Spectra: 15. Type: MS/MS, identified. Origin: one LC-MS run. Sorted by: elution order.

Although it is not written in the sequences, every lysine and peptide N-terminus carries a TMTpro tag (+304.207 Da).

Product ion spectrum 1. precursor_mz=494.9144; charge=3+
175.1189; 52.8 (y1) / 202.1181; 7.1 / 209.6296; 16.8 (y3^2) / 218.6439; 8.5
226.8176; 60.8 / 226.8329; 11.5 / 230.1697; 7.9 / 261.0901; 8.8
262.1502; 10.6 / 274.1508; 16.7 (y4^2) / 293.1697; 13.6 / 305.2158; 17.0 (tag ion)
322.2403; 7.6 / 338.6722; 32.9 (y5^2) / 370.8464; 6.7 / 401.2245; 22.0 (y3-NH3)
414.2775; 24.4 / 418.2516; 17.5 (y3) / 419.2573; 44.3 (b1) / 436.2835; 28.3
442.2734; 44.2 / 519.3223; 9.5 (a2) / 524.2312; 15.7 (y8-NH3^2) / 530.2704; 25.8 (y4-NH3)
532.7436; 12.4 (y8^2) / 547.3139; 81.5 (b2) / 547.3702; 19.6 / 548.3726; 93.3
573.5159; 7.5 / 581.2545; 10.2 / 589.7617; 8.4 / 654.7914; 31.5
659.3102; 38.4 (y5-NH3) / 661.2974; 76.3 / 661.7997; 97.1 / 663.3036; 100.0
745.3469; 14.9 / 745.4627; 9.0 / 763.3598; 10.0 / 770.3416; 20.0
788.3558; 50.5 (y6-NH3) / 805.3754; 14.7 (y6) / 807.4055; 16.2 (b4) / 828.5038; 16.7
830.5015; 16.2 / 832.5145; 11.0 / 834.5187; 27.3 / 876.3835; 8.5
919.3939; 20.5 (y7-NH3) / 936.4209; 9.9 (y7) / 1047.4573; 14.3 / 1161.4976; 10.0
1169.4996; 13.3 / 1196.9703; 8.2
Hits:
- NQMEEESRR, 99%
Molecular formula: C52[13C]7H100N18[15N]2O22S
Theoretical neutral mass: 1481.7217 Da
Error: -0.2 ppm
Bond coverage: 7 of 8
Organism: Bdellovibrio bacteriovorus
Measured neutral mass: 1481.721 Da
Residues the ladder does not order: S7-R8

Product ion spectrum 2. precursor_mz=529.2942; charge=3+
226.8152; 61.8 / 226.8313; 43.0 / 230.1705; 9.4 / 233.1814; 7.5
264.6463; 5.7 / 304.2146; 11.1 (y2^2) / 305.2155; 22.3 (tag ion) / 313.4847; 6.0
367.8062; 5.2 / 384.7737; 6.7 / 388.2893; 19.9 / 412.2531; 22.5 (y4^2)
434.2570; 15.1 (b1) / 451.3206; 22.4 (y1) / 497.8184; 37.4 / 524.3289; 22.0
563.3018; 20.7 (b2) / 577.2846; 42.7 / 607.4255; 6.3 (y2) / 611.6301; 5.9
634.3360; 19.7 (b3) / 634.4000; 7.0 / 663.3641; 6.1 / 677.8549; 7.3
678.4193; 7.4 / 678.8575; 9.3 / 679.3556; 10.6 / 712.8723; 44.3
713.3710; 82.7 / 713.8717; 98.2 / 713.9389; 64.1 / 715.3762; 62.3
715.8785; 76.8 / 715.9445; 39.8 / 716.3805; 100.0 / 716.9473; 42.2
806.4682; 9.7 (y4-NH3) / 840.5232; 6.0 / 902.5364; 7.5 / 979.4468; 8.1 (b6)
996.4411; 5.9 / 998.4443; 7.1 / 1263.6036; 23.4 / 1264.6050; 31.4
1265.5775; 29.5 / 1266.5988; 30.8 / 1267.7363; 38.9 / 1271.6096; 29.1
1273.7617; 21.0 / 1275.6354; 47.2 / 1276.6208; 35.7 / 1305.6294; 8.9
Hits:
- EEAESERK, 90%
Molecular formula: C54[13C]14H114N14[15N]4O24
Theoretical neutral mass: 1584.8604 Da
Error: +0.2 ppm
Bond coverage: 6 of 7
Organism: Bdellovibrio bacteriovorus
Measured neutral mass: 1584.861 Da
Residues the ladder does not order: S5-E6

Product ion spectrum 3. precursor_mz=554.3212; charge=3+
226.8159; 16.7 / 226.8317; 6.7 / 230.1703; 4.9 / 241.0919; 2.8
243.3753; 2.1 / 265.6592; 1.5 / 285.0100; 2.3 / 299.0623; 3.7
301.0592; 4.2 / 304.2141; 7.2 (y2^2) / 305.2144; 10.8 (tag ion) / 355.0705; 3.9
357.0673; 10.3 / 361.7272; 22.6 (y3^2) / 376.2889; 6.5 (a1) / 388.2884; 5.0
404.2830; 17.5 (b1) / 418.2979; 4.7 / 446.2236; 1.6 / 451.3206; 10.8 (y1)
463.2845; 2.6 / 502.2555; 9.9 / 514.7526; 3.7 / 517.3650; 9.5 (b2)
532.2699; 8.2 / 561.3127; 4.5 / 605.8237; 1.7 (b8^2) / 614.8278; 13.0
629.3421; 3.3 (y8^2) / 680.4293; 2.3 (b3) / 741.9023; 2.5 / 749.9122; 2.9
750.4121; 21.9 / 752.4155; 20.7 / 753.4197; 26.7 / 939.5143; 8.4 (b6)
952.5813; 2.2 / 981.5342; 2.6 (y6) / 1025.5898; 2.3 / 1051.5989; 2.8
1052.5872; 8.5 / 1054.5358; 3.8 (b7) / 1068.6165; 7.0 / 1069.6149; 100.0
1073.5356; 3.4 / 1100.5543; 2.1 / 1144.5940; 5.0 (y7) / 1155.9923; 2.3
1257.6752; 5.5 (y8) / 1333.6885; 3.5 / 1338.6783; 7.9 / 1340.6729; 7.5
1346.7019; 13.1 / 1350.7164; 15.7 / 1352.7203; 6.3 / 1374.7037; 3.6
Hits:
- VIYGSDDRK, 99%
Molecular formula: C61[13C]14H123N15[15N]4O22
Theoretical neutral mass: 1659.9441 Da
Error: -1.4 ppm
Bond coverage: 6 of 8
Organism: Bdellovibrio bacteriovorus
Measured neutral mass: 1659.942 Da
Residues the ladder does not order: G4-D6

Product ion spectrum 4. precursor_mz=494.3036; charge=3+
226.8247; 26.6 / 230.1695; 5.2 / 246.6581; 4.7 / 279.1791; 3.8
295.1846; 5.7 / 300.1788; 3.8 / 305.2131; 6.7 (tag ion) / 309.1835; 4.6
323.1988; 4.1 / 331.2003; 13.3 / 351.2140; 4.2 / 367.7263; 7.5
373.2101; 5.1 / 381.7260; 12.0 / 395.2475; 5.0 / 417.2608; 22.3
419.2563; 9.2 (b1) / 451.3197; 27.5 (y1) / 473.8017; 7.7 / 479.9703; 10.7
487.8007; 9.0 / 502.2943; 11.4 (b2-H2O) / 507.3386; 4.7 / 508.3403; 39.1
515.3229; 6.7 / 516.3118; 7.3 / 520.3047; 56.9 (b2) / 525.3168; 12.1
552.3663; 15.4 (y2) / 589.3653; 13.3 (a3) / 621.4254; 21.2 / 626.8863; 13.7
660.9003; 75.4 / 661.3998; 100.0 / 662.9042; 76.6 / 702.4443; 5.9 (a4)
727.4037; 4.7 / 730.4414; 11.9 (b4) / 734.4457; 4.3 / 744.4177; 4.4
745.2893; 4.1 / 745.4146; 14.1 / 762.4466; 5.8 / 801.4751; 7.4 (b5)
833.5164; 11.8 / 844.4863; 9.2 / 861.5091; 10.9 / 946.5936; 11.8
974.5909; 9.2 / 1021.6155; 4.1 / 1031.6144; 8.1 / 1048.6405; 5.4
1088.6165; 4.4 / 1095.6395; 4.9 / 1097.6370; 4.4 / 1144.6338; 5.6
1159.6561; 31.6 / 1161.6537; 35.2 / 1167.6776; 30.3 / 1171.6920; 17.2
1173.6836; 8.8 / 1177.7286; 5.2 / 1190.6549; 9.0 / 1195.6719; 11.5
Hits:
- NTPLAQTK, 99%
Molecular formula: C53[13C]14H115N13[15N]4O19
Theoretical neutral mass: 1479.8906 Da
Error: -1.1 ppm
Bond coverage: 6 of 7
Organism: Bdellovibrio bacteriovorus
Measured neutral mass: 1479.889 Da
Residues the ladder does not order: P3-L4
Likely co-fragmented peptide: RAETVLGK (3+, m/z 494.65): 508.3403 y2, 621.4254 y3, 762.4466 b4, 861.5091 b5, 974.5909 b6, 1021.6155 y7, 1031.6144 b7

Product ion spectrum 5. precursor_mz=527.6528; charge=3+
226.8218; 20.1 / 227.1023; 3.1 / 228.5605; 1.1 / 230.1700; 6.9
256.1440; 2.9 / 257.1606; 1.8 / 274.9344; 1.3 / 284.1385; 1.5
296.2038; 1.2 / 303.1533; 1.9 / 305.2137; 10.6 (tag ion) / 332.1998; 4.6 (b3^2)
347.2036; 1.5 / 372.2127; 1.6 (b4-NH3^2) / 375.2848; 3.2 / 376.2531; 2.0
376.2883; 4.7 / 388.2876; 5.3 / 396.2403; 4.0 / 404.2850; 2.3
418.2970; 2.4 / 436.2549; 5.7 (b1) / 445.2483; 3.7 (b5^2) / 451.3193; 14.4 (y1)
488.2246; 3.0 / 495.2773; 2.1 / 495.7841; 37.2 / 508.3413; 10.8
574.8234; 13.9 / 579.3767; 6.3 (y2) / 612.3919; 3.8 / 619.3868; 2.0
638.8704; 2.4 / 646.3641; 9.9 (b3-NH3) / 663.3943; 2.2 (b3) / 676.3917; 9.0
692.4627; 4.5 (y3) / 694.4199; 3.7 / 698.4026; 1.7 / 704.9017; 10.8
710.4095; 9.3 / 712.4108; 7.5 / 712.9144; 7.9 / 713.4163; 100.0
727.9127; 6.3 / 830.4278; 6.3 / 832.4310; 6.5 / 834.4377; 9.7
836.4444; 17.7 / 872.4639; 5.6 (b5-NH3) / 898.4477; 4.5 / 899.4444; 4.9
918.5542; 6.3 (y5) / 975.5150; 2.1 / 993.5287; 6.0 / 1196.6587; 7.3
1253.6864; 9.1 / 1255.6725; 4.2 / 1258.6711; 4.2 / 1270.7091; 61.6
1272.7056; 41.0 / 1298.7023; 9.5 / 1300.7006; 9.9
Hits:
- MARPEIQK, 90%
Molecular formula: C57[13C]14H123N15[15N]4O18S
Theoretical neutral mass: 1579.9365 Da
Error: +0.0 ppm
Bond coverage: 5 of 7
Organism: Bdellovibrio bacteriovorus
Measured neutral mass: 1579.937 Da
Residues the ladder does not order: A2-R3, P4-E5

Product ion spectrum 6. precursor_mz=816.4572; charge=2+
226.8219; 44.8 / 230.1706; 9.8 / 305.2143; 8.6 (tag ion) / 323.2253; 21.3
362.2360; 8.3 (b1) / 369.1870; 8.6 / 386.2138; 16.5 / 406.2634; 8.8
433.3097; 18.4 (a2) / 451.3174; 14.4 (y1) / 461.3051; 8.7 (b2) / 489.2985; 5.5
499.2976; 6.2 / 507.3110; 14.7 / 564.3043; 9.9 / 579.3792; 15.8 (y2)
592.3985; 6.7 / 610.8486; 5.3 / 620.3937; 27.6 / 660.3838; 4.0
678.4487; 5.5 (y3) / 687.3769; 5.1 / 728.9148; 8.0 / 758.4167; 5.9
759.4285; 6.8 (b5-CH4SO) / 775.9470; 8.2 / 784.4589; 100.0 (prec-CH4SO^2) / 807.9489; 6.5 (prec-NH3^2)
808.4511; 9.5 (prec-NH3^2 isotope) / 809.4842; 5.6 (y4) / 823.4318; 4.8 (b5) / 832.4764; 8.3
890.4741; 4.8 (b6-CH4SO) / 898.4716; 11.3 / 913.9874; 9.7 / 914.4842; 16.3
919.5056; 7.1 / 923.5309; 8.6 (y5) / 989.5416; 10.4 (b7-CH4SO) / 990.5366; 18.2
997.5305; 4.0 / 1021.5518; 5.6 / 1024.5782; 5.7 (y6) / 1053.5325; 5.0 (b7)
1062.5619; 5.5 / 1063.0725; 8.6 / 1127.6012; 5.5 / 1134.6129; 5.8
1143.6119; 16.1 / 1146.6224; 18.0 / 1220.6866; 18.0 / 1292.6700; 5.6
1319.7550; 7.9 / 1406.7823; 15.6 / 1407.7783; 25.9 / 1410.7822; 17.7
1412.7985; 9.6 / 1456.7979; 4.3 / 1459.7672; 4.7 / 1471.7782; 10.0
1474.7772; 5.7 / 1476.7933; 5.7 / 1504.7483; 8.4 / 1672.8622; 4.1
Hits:
- GVM(+15.99)TNMVQK, 90%
Molecular formula: C57[13C]14H124N14[15N]4O20S2
Theoretical neutral mass: 1630.9032 Da
Error: -2.0 ppm
Bond coverage: 8 of 8
Organism: Bdellovibrio bacteriovorus
Measured neutral mass: 1630.900 Da
Residues the ladder does not order: none

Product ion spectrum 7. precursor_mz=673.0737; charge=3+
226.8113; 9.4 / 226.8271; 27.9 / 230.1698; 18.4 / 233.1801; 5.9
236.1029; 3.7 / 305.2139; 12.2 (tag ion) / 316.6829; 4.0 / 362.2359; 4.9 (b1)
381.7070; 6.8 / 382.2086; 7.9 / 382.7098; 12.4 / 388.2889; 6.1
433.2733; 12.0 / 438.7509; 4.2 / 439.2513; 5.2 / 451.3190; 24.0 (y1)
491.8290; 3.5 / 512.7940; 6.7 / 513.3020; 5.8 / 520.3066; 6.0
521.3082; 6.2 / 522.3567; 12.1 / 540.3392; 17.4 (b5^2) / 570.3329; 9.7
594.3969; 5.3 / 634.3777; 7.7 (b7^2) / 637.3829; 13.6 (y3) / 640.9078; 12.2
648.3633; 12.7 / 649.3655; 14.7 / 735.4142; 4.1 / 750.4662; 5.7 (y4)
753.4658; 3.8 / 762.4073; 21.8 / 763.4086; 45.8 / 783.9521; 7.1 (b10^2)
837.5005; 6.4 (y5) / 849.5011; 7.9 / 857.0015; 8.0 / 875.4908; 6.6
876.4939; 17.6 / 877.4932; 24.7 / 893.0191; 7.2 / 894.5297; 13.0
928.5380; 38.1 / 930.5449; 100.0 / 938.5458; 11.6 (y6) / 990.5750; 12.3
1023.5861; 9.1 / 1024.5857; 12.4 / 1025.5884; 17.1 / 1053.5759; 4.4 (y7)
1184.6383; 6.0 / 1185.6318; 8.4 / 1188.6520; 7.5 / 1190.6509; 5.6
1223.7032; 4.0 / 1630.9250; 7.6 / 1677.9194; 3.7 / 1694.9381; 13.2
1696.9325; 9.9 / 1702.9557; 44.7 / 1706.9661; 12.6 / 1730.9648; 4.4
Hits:
- GGLKDTSLGEK, 90%
Molecular formula: C70[13C]21H156N16[15N]6O27
Theoretical neutral mass: 2016.2037 Da
Error: -2.2 ppm
Bond coverage: 7 of 10
Organism: Bdellovibrio bacteriovorus
Measured neutral mass: 2016.199 Da
Residues the ladder does not order: G2-K4, G9-E10

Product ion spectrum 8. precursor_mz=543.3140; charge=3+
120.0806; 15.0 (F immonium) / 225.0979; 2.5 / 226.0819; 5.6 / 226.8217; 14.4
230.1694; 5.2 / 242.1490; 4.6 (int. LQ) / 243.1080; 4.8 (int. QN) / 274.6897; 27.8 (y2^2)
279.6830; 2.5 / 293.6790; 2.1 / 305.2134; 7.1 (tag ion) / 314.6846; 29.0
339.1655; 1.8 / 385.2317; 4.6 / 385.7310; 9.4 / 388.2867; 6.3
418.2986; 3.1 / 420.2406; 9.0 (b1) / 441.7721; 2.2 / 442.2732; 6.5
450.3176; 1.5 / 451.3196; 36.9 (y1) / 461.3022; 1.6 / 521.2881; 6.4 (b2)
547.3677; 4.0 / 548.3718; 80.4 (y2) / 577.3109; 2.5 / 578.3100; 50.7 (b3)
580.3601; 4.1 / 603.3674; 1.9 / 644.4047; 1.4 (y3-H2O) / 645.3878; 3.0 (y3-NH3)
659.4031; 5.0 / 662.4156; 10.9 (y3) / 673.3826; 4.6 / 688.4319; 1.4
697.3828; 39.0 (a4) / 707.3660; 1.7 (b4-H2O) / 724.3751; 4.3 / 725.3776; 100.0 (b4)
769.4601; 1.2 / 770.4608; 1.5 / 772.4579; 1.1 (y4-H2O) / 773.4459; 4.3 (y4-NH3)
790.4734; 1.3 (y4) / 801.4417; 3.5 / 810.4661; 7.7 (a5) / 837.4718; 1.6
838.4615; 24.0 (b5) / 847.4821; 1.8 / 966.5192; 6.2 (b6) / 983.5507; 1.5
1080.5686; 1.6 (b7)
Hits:
- DTGFLQNPK, 99%
Molecular formula: C61[13C]14H120N14[15N]4O21
Theoretical neutral mass: 1626.9227 Da
Error: -1.5 ppm
Bond coverage: 8 of 8
Organism: Bdellovibrio bacteriovorus
Measured neutral mass: 1626.920 Da
Residues the ladder does not order: none

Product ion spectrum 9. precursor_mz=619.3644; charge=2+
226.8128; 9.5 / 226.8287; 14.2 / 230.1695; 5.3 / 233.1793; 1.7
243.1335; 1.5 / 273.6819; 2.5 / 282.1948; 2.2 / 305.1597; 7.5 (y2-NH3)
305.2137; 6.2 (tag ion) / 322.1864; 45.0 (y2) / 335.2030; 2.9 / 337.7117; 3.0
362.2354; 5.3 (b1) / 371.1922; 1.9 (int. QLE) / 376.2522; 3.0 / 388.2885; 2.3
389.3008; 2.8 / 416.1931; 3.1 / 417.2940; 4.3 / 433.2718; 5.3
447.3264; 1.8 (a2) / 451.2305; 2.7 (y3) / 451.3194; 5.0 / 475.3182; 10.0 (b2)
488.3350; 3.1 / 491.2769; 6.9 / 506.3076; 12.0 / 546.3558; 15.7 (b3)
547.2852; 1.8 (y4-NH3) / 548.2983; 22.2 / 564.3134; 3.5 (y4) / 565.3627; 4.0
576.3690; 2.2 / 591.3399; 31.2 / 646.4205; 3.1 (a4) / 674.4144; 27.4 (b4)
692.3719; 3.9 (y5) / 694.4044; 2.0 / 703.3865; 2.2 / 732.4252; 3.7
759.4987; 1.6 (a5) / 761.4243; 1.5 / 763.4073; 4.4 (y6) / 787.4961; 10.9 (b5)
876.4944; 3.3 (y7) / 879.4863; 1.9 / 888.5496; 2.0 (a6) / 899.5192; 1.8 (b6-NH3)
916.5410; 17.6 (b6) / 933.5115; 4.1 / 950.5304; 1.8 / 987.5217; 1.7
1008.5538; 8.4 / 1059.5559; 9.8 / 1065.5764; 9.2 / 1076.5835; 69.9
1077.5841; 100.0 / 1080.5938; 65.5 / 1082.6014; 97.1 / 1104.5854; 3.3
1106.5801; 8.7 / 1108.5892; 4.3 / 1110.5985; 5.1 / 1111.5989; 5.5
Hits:
- GLAQLEFR, 99%
Molecular formula: C50[13C]7H93N13[15N]2O15
Theoretical neutral mass: 1236.7151 Da
Error: -0.7 ppm
Bond coverage: 6 of 7
Organism: Bdellovibrio bacteriovorus
Measured neutral mass: 1236.714 Da
Residues the ladder does not order: F7-R8

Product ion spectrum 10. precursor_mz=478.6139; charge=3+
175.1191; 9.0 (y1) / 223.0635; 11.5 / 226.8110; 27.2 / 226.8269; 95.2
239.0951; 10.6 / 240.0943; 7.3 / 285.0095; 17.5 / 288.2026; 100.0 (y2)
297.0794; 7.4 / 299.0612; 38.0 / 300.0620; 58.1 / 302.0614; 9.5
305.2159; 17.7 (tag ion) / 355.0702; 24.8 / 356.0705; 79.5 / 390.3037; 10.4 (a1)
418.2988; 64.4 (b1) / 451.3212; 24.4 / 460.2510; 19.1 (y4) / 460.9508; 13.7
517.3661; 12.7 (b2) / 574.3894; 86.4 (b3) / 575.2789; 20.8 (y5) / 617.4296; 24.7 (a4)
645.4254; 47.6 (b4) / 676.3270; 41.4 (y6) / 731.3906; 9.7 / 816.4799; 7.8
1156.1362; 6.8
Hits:
- LVGALTDGDIR, 99%
Molecular formula: C56[13C]7H109N15[15N]2O20
Theoretical neutral mass: 1432.8210 Da
Error: -0.8 ppm
Bond coverage: 9 of 10
Organism: Bdellovibrio bacteriovorus
Measured neutral mass: 1432.820 Da
Residues the ladder does not order: G8-D9

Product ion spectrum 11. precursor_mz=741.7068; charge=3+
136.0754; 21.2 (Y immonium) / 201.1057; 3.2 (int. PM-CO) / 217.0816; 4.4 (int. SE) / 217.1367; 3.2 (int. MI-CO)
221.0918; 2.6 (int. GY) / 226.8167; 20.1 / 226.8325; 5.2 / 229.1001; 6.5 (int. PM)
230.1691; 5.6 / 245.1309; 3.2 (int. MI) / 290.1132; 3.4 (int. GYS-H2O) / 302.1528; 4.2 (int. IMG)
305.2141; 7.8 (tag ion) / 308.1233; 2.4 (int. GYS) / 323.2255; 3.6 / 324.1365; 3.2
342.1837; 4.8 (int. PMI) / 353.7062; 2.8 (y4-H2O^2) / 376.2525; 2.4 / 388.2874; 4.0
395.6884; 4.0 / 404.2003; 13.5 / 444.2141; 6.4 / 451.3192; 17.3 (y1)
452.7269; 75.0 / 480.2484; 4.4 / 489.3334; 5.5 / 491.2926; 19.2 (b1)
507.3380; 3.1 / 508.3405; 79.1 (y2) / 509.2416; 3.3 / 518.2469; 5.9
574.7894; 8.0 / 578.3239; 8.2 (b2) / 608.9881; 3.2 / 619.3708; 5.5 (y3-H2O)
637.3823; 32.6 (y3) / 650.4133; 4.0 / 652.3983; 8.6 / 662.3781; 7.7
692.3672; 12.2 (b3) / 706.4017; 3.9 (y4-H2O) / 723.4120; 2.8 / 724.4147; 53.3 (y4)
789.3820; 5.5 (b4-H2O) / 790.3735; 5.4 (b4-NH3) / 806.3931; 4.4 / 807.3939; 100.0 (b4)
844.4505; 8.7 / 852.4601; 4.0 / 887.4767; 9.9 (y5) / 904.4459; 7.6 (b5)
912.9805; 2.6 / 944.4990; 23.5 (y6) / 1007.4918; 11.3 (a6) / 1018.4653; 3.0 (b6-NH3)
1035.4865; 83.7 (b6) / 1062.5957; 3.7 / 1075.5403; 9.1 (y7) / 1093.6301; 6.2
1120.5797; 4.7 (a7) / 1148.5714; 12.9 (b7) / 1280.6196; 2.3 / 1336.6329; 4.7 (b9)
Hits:
- WSNDPMIMGYSEGK, 99%
Molecular formula: C86[13C]14H153N19[15N]4O29S2
Theoretical neutral mass: 2222.0997 Da
Error: -0.5 ppm
Bond coverage: 13 of 13
Organism: Bdellovibrio bacteriovorus
Measured neutral mass: 2222.099 Da
Residues the ladder does not order: none

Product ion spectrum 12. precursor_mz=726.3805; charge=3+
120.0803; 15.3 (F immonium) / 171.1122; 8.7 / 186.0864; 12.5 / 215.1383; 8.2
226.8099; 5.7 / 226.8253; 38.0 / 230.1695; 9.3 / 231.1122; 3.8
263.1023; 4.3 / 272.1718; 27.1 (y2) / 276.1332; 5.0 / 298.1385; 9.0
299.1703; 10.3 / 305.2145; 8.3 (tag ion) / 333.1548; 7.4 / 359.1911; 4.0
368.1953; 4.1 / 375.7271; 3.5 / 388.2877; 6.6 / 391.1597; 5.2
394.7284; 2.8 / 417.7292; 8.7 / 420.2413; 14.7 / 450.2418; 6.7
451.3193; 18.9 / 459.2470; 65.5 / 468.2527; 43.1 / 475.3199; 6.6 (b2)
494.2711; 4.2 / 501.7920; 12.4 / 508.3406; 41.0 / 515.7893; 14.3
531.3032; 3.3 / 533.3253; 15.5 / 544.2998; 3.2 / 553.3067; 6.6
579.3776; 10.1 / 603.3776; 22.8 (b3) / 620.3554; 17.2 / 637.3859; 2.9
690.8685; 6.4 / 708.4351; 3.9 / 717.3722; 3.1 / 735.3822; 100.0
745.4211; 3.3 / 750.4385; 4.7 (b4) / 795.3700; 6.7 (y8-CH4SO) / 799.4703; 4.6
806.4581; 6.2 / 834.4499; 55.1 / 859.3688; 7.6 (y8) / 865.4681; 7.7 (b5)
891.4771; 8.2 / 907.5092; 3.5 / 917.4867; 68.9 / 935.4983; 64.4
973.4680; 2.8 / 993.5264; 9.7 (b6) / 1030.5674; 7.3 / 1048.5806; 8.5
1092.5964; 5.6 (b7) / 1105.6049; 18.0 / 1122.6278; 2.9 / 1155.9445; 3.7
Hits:
- GLQFDQVILPGM(+15.99)GNDPR, 90%
Molecular formula: C89[13C]7H154N24[15N]2O29S
Theoretical neutral mass: 2176.1271 Da
Error: -3.4 ppm
Bond coverage: 8 of 16
Organism: Bdellovibrio bacteriovorus
Measured neutral mass: 2176.120 Da
Residues the ladder does not order: G1-L2, P10-D15, P16-R17

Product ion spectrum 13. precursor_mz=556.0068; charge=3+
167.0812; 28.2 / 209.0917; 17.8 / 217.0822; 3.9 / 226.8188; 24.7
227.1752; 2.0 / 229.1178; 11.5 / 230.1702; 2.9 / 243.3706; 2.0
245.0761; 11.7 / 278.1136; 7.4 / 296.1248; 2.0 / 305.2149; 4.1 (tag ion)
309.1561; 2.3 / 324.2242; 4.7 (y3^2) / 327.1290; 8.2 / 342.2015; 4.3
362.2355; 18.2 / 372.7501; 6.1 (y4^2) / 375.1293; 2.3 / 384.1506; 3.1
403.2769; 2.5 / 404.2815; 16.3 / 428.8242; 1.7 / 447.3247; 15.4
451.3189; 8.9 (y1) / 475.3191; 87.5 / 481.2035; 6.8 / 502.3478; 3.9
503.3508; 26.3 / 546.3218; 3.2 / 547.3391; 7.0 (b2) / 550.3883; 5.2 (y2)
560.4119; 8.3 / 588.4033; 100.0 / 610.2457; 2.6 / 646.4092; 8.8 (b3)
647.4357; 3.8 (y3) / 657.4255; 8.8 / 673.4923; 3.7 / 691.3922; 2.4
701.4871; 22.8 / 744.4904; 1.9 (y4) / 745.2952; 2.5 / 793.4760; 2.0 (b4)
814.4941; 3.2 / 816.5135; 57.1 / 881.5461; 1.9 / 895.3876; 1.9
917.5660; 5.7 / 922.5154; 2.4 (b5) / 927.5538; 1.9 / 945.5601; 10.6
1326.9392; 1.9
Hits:
- ELVFEPPVK, 90%
Molecular formula: C67[13C]14H130N12[15N]4O20
Theoretical neutral mass: 1664.9998 Da
Error: -0.8 ppm
Bond coverage: 7 of 8
Organism: Bdellovibrio bacteriovorus
Measured neutral mass: 1664.999 Da
Residues the ladder does not order: E1-L2

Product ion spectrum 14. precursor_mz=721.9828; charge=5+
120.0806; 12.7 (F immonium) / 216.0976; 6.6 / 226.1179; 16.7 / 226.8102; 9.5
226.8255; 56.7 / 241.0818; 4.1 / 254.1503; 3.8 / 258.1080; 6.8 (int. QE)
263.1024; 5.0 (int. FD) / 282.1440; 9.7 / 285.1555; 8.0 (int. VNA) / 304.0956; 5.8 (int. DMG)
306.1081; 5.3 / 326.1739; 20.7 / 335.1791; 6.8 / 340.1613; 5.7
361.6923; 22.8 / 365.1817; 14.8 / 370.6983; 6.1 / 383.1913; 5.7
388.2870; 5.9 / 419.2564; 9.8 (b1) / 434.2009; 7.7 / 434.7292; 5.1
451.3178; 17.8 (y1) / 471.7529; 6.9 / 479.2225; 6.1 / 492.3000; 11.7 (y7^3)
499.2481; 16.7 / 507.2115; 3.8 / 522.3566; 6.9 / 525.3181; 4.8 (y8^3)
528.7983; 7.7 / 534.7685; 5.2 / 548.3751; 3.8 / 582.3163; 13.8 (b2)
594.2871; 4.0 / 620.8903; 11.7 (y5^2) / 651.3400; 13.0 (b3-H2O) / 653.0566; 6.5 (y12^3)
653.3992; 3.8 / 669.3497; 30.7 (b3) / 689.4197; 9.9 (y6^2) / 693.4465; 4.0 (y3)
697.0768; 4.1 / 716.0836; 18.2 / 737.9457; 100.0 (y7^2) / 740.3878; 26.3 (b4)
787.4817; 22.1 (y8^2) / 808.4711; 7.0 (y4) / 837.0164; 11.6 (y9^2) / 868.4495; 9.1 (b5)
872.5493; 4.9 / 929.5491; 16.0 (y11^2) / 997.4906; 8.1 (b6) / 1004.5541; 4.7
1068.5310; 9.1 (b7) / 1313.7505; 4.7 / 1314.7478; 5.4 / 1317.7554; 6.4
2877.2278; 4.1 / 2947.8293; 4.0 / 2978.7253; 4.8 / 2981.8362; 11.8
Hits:
- NYSAQEAFDMGMVNAVVPHKDLEK, 99%
Molecular formula: C141[13C]21H256N34[15N]6O47S2
Theoretical neutral mass: 3604.8840 Da
Error: -1.8 ppm
Bond coverage: 17 of 23
Organism: Bdellovibrio bacteriovorus
Measured neutral mass: 3604.878 Da
Residues the ladder does not order: F8-M12, N14-A15, L22-E23

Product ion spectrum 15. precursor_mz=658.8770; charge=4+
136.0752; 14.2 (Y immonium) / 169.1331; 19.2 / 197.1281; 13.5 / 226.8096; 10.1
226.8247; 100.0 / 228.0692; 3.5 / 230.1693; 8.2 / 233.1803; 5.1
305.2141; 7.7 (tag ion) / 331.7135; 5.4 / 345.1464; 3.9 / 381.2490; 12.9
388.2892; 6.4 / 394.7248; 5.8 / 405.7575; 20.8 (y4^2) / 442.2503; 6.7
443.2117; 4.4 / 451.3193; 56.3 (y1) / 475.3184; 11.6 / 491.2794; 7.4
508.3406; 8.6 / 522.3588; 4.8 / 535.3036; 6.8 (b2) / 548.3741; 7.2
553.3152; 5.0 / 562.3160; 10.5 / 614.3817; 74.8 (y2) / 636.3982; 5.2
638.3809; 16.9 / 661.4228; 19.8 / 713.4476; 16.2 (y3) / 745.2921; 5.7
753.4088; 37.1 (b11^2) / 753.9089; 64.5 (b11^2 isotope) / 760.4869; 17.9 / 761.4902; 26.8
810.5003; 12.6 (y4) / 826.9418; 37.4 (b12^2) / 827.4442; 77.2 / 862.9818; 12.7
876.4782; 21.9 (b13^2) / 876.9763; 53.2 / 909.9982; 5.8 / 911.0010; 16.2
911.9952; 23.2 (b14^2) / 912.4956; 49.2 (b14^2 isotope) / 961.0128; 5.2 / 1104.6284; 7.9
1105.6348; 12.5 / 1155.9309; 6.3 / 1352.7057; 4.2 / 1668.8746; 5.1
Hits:
- ETVTASIDRLDFVAPVYK, 90%
Molecular formula: C108[13C]14H196N24[15N]4O35
Theoretical neutral mass: 2631.4769 Da
Error: +0.8 ppm
Bond coverage: 8 of 17
Organism: Bdellovibrio bacteriovorus
Measured neutral mass: 2631.479 Da
Residues the ladder does not order: E1-T2, V3-D11

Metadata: The biological material was derived from Bdellovibrio bacteriovorus HD100. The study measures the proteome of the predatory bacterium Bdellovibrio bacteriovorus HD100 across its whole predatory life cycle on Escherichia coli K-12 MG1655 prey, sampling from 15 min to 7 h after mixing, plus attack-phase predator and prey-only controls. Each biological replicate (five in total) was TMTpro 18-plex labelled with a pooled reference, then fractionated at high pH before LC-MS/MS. Recorded for this sample: strain: HD100 and K-12 MG1655; material: cell pellet; genotype: wild type; medium: Ca/HEPES buffer. Cleavage enzyme: trypsin. Instrument for these spectra: Orbitrap Fusion Lumos.